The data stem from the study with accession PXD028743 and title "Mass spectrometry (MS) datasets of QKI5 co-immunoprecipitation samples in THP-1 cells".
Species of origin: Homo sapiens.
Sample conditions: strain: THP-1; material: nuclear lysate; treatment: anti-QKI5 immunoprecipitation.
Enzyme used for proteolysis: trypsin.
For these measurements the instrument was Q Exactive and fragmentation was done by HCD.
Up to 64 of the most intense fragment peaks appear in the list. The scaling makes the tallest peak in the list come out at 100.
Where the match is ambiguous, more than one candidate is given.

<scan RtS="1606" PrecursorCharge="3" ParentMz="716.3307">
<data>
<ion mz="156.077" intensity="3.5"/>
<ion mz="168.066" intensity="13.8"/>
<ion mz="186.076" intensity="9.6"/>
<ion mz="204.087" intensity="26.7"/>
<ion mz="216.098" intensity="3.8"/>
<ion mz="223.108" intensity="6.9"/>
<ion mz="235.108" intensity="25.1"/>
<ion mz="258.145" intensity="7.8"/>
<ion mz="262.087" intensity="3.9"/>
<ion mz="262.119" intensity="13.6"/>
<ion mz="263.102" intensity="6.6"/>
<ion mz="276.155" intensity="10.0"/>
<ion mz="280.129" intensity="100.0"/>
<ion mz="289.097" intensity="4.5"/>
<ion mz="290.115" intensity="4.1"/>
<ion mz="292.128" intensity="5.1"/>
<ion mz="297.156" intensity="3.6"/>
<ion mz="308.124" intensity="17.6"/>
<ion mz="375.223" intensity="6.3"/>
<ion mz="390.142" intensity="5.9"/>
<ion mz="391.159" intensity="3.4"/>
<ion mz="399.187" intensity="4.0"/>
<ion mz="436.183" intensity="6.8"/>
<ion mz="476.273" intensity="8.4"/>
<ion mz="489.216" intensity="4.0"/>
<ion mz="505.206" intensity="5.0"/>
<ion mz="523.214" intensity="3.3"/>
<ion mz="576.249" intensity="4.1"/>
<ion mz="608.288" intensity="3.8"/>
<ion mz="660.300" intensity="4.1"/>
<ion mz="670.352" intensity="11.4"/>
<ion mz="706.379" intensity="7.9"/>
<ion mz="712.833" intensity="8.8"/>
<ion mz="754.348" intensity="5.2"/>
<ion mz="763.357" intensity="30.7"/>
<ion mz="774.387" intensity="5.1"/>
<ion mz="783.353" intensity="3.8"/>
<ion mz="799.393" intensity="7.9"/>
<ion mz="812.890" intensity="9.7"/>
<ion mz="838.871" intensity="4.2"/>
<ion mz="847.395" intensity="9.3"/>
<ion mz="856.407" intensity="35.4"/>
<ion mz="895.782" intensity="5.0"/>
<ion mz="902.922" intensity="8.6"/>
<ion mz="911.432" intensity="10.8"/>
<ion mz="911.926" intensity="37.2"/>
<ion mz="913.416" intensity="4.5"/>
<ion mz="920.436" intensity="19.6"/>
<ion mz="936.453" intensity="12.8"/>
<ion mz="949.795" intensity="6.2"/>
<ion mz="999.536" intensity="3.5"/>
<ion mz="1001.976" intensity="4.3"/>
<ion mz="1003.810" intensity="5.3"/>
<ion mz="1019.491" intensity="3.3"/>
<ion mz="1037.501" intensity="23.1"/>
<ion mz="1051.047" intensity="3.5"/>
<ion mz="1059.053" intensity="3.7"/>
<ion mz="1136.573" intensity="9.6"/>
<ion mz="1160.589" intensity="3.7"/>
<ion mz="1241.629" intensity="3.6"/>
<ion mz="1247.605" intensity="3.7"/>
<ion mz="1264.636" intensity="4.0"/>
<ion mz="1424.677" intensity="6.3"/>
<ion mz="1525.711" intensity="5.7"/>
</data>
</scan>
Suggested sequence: [Carbamidomethyl]-SYQSVTC[Carbamidomethyl]QVTHEGHTVEK (80%)
Explained peaks: internal-QS (216.098), y2-H2O (258.145), internal-TC[Carbamidomethyl] (262.087), y2 (276.155), a2 (280.129), internal-C[Carbamidomethyl]Q (289.097), b2-H2O (290.115), internal-YQ (292.128), b2 (308.124), y3 (375.223), internal-TC[Carbamidomethyl]Q (390.142), b3 (436.183), y4 (476.273), internal-VTC[Carbamidomethyl]Q (489.216), b4-H2O (505.206), b4 (523.214), y6 (670.352), y12²⁺ (712.833), y13-H2O²⁺ (754.348), y13²⁺ (763.357), y7 (799.393), y14²⁺ (812.890), y15-H2O²⁺ (847.395), y15²⁺ (856.407), y16-H2O²⁺ (911.432), y16-NH3²⁺ (911.926), y16²⁺ (920.436), y8 (936.453), y17²⁺ (1001.976), y9-H2O (1019.491), y9 (1037.501), y10 (1136.573), y11-NH3 (1247.605), y11 (1264.636), y13 (1525.711)